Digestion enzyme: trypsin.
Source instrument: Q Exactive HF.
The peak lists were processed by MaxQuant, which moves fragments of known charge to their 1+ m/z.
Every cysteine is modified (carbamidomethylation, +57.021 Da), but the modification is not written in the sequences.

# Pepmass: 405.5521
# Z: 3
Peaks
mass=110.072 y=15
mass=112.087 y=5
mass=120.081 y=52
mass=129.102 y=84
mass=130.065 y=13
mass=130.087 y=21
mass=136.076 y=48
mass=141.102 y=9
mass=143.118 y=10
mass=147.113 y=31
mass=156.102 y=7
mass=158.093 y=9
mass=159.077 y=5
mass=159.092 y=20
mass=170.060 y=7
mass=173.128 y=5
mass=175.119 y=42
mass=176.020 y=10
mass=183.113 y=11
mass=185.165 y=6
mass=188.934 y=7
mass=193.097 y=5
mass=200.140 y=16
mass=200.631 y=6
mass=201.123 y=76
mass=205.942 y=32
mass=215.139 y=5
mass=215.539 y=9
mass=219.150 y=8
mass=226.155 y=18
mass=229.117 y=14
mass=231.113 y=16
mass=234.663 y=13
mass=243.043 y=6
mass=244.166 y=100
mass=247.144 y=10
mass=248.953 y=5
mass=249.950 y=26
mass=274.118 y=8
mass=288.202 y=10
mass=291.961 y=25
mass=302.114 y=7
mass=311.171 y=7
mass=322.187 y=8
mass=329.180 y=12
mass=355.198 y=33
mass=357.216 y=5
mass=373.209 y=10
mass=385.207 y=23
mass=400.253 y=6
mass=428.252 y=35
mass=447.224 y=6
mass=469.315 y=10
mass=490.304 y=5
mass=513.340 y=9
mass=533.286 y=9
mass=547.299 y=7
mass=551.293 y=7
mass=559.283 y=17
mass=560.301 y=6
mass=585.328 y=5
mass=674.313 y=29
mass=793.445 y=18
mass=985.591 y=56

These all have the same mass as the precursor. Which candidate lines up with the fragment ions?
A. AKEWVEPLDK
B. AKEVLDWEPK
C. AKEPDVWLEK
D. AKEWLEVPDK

Option B: AKEVLDWEPK.

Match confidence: 0.99
Peak identities:
129.102	y1-H2O
130.087	y1-NH3
147.113	y1
159.092	immonium W
183.113	b2-NH3
200.140	b2
226.155	y2-H2O
244.166	y2
311.171	b3-H2O
329.180	b3
355.198	y3-H2O
357.216	KEV internal
373.209	y3
400.253	a4
428.252	b4
559.283	y4
674.313	y5